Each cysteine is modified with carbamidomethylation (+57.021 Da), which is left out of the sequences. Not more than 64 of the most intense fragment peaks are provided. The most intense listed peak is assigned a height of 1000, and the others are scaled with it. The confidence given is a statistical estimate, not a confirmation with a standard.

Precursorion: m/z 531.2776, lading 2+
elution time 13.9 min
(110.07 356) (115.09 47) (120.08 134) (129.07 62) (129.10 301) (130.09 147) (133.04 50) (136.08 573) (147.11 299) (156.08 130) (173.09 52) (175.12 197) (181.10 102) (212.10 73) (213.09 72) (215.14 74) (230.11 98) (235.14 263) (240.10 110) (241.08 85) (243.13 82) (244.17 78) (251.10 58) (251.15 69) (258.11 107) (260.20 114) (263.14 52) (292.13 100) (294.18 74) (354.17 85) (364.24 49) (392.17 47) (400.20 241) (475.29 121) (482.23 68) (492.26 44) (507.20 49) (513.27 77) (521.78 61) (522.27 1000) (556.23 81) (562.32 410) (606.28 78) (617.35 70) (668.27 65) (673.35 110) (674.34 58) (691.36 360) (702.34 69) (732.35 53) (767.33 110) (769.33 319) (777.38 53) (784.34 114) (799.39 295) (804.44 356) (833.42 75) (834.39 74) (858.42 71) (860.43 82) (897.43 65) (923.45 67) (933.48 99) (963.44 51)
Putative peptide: QELESSQLK 0.99
Molecular formula: C44H76N12O18 | Monoisotopic mass: 1060.5401 Da | Intensity explained: 47% | Bonds covered: 7 of 8 | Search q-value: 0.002 | Protein: Golgb1 protein (Golgb1, B2RWW2) | Location: 1361-1369 | Species: Mus musculus | Order taken from the database: S6-Q7
Peak assignments: 129.10 (y1-H2O) | 130.09 (y1-NH3) | 147.11 (y1) | 215.14 (int. EL-CO) | 230.11 (a2) | 240.10 (b2-H2O) | 241.08 (b2-NH3) | 243.13 (int. EL) | 258.11 (b2) | 260.20 (y2) | 354.17 (b3-NH3) | 475.29 (y4) | 522.27 (precursor-H2O^2) | 562.32 (y5) | 673.35 (y6-H2O) | 674.34 (y6-NH3) | 691.36 (y6) | 784.34 (b7-H2O) | 804.44 (y7) | 897.43 (b8-H2O) | 933.48 (y8)

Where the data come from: The sample derives from Mus musculus. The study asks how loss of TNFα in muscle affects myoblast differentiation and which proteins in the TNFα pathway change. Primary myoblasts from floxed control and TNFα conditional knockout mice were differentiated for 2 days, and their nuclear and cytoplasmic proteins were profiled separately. Recorded for this sample: material: primary myoblasts; genotype: floxed control (Tnf flox); time: 2 days differentiation; extract: cytoplasmic protein fraction. Protein cleavage by trypsin. The peptide ions were fragmented by HCD; the mass spectrometer was Orbitrap Exploris 480.